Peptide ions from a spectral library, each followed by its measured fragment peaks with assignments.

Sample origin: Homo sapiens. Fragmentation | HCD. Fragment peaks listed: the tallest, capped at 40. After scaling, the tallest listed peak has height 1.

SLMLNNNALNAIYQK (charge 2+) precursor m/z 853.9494
136.076 0.067 immonium Y
147.112 0.177 y(1)
167.020 0.123
173.128 0.544 a(2)
175.119 0.133
201.086 0.151
201.123 1.000 b(2)
213.355 0.083
245.132 0.141 int LM
247.110 0.098
266.536 0.072
275.169 0.220 y(2)
287.143 0.323
292.126 0.118 int YQ
294.951 0.128
314.171 0.137
332.163 0.609 b(3)
373.466 0.097
405.680 0.204
438.232 0.975 y(3)
478.800 0.103
551.318 0.389 y(4)
569.323 0.111
622.350 0.180 y(5)
736.404 0.345 y(6)
808.390 0.188
835.346 0.146
835.869 0.372
844.876 0.549
849.478 0.363 y(7)
920.520 0.376 y(8)
1035.561 0.146
1107.458 0.138
1148.614 0.417 y(10)
1149.595 0.164
1262.646 0.752 y(11)
1280.594 0.459
1375.734 0.134 y(12)
1541.780 0.149
1600.025 0.130
Chance of being right: 99%

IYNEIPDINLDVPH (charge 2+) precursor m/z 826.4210
110.071 0.074 immonium H
120.080 0.109
136.075 0.404 immonium Y
156.076 0.271 y(1)
175.118 0.079
213.086 0.191 int PD
216.097 0.171 int NE-CO
226.081 0.191 int NE-H2O
228.133 0.134 int IN
235.118 0.234 y(2)-H2O
244.092 0.666 int NE
249.159 0.597 a(2)
253.129 0.919 y(2)
277.154 0.485 b(2)
278.113 0.252 int YN
326.170 0.253 int IPD
339.165 0.084 int NEI-H2O
343.160 0.166 int DIN
352.197 0.133 y(3)
357.176 0.323 int NEI
391.197 0.528 b(3)
407.155 0.469 int YNE
440.212 0.311 int PDIN
442.230 0.102 int NLDV
467.223 0.084 y(4)
475.217 0.202
492.244 0.264 a(4)
503.213 0.184 b(4)-NH3
520.239 0.532 b(4)
525.302 0.106
553.296 0.240 int PDINL
588.300 0.099
622.317 0.105 y(11)-H2O^2+
650.314 0.163
651.298 0.134
668.324 1.000 int PDINLD
739.396 0.144
750.366 0.171
767.392 0.308
1019.513 0.632 y(9)
Chance of being right: 99%